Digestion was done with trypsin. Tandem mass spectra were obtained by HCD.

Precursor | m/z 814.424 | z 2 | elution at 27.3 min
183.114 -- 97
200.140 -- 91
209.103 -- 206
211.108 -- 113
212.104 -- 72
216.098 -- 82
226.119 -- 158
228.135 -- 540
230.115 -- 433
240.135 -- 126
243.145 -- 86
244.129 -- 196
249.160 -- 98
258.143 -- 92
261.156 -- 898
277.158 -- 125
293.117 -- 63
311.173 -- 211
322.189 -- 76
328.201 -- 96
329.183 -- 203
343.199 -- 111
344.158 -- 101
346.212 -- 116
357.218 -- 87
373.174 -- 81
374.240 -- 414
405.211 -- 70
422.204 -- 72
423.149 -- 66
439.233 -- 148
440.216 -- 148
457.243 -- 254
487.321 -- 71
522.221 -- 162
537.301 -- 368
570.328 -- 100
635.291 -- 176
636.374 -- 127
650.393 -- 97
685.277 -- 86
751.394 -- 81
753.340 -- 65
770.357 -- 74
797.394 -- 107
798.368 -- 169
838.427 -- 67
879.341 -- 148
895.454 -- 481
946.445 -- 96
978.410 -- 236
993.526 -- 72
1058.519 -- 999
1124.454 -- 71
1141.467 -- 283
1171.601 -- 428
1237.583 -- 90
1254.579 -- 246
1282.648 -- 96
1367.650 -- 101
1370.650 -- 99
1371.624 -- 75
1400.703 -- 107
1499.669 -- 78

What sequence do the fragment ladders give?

The precursor is at m/z 814.424, its charge is 2+, and its neutral mass is 1626.833 Da.

y ions: C-terminus first, starting mass water plus a proton (19.018):
y2 261.156: +242.138 = a gap that may be E + L/I, or K + N (this step gives no order)
y3 374.240: +113.084 = L/I
y4 537.301: +163.061 = Y
y5 636.374: +99.073 = V
y6 751.394: +115.020 = D
y7 838.427: +87.033 = S
y8 895.454: +57.027 = G
y9 1058.519: +163.065 = Y
y10 1171.601: +113.082 = L/I
y12 1400.703: +229.102 = a gap that may be Q + T (this step gives no order)
From the end of the y ladder to the whole peptide (MH+): 227.14 = a gap that may be A + R, or L/I + N, or Q + V (this step gives no order)

The b ladder begins at 1.007 (a proton) and is read from the N-terminus:
b2 228.135: +227.128 = a gap that may be A + R, or L/I + N, or Q + V (this step gives no order)
b3 329.183: +101.048 = T
b4 457.243: +128.060 = Q
b5 570.328: +113.085 = L/I

Partial sequence: (227.128 Da)TQLYGSDVYL(242.138 Da). Any L could be I.

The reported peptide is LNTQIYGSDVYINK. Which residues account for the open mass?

LN accounts for the 227.128 gap (calc. 227.127).
NK accounts for the 242.138 gap (calc. 242.138).
Total: 1626.825 Da calculated, 1626.833 Da from the precursor.

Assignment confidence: almost certain, 99%
Peaks accounted for:
- 1058.519: y9
- 261.156: y2
- 228.135: b2
- 895.454: y8
- 230.115: int TQ
- 1171.601: y10
- 374.240: y3
- 537.301: y4
- 457.243: b4
- 311.173: b3-H2O
- 329.183: b3
- 244.129: y2-NH3
- 440.216: b4-NH3
- 439.233: b4-H2O
- 636.374: y5
- 277.158: int IY
- 211.108: b2-NH3
- 343.199: int TQI
- 1400.703: y12
- 344.158: int NTQ
- 570.328: b5
- 249.160: int IY-CO
- 1282.648: y11-NH3
- 200.140: a2
- 1237.583: b11-NH3
- 357.218: y3-NH3
- 243.145: y2-H2O
- 216.098: int NT
- 751.394: y6
- 212.104: int TQ-H2O
- 405.211: int QIY
- 838.427: y7
- 423.149: int YGSD